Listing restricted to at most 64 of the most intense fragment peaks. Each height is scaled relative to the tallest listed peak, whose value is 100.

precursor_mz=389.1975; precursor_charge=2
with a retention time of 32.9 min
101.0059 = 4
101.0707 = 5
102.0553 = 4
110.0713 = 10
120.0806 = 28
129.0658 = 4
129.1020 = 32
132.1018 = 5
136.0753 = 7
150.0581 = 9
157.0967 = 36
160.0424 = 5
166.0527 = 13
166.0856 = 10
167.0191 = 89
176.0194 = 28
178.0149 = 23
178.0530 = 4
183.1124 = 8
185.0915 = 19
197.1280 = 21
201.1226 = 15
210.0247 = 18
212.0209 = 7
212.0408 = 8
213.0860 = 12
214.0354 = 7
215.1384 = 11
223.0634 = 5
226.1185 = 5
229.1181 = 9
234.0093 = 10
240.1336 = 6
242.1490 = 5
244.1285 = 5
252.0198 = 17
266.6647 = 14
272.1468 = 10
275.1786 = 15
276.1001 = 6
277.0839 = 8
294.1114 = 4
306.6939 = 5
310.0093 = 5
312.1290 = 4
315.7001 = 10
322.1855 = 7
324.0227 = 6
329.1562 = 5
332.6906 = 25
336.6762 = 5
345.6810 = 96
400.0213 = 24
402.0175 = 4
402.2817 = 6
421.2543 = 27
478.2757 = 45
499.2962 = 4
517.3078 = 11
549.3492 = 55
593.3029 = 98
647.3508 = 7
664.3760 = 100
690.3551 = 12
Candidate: SPDGRVF
Reliability: confident, 98%
Modified residues: none
Formula: C34H52N10O11
Share of listed intensity explained: 34%
Bonds covered: 5 of 6
Precursor neutral mass: 776.380 Da
Ion assignments:
101.0059 = 4 = none
101.0707 = 5 = none
102.0553 = 4 = none
110.0713 = 10 = none
120.0806 = 28 = immonium F
129.0658 = 4 = none
129.1020 = 32 = none
132.1018 = 5 = none
136.0753 = 7 = none
150.0581 = 9 = none
157.0967 = 36 = a2
160.0424 = 5 = none
166.0527 = 13 = none
166.0856 = 10 = y1
167.0191 = 89 = none
176.0194 = 28 = none
178.0149 = 23 = none
178.0530 = 4 = none
183.1124 = 8 = none
185.0915 = 19 = b2
197.1280 = 21 = none
201.1226 = 15 = none
210.0247 = 18 = none
212.0209 = 7 = none
212.0408 = 8 = none
213.0860 = 12 = none
214.0354 = 7 = none
215.1384 = 11 = none
223.0634 = 5 = none
226.1185 = 5 = none
229.1181 = 9 = none
234.0093 = 10 = none
240.1336 = 6 = none
242.1490 = 5 = none
244.1285 = 5 = none
252.0198 = 17 = none
266.6647 = 14 = none
272.1468 = 10 = none
275.1786 = 15 = none
276.1001 = 6 = none
277.0839 = 8 = none
294.1114 = 4 = none
306.6939 = 5 = none
310.0093 = 5 = none
312.1290 = 4 = none
315.7001 = 10 = none
322.1855 = 7 = none
324.0227 = 6 = none
329.1562 = 5 = DGR internal
332.6906 = 25 = none
336.6762 = 5 = y6-H2O(2+)
345.6810 = 96 = y6(2+)
400.0213 = 24 = none
402.0175 = 4 = none
402.2817 = 6 = none
421.2543 = 27 = y3
478.2757 = 45 = y4
499.2962 = 4 = none
517.3078 = 11 = none
549.3492 = 55 = none
593.3029 = 98 = y5
647.3508 = 7 = none
664.3760 = 100 = none
690.3551 = 12 = y6

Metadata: The sample was obtained from Homo sapiens. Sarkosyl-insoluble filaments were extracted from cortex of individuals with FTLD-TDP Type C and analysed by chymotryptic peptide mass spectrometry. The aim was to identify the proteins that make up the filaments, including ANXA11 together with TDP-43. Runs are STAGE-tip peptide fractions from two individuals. Experimental condition: material: prefrontal cortex, sarkosyl-insoluble filament extract; clinical group: FTLD-TDP type C; extract: sarkosyl-insoluble, chymotrypsin digest; fraction: 1. Digestion protease: chymotrypsin. Fragment spectra were generated by HCD and measured on Q Exactive Plus.